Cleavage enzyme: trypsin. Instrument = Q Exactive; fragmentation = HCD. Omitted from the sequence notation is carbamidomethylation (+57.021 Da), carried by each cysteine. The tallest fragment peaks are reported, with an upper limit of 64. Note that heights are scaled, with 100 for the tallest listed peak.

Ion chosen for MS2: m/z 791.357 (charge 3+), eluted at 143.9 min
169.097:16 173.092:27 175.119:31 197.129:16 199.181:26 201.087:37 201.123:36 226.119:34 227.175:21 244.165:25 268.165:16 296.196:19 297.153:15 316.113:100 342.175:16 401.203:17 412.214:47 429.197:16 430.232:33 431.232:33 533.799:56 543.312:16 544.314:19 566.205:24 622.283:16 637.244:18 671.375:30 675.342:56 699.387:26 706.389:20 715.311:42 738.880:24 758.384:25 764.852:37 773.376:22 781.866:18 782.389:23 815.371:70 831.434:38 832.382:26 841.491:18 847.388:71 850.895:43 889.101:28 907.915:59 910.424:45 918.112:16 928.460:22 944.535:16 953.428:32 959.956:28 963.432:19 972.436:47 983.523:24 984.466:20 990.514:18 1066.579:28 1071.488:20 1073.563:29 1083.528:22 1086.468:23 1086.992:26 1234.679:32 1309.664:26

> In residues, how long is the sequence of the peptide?
Its length is 22 residues.

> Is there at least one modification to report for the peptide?
No modifications to list.

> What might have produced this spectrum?
AEDLENATVADATSHPNWSMGR - high, 99%

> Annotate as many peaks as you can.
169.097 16 unassigned
173.092 27 a2
175.119 31 y1
197.129 16 unassigned
199.181 26 unassigned
201.087 37 b2
201.123 36 unassigned
226.119 34 unassigned
227.175 21 unassigned
244.165 25 unassigned
268.165 16 unassigned
296.196 19 unassigned
297.153 15 unassigned
316.113 100 b3
342.175 16 unassigned
401.203 17 a4
412.214 47 unassigned
429.197 16 b4
430.232 33 unassigned
431.232 33 unassigned
533.799 56 unassigned
543.312 16 unassigned
544.314 19 unassigned
566.205 24 unassigned
622.283 16 y11²⁺
637.244 18 unassigned
671.375 30 unassigned
675.342 56 unassigned
699.387 26 unassigned
706.389 20 unassigned
715.311 42 y13²⁺
738.880 24 unassigned
758.384 25 unassigned
764.852 37 y14²⁺
773.376 22 unassigned
781.866 18 unassigned
782.389 23 unassigned
815.371 70 y15²⁺
831.434 38 unassigned
832.382 26 unassigned
841.491 18 unassigned
847.388 71 y7
850.895 43 y16²⁺
889.101 28 unassigned
907.915 59 y17²⁺
910.424 45 unassigned
918.112 16 unassigned
928.460 22 unassigned
944.535 16 unassigned
953.428 32 unassigned
959.956 28 unassigned
963.432 19 y18-H2O²⁺
972.436 47 y18²⁺
983.523 24 unassigned
984.466 20 unassigned
990.514 18 unassigned
1066.579 28 unassigned
1071.488 20 y9
1073.563 29 unassigned
1083.528 22 unassigned
1086.468 23 unassigned
1086.992 26 unassigned
1234.679 32 unassigned
1309.664 26 unassigned

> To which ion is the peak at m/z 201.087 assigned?
Ion: b2. m/z: 201.087. Corresponds to the first 2 residues (AE), charge 1+.

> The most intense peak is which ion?
The ion b3 gives the peak at m/z 316.113; it corresponds to the first 3 residues (AED), charge 1+.

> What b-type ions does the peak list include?
b2, b3 and b4.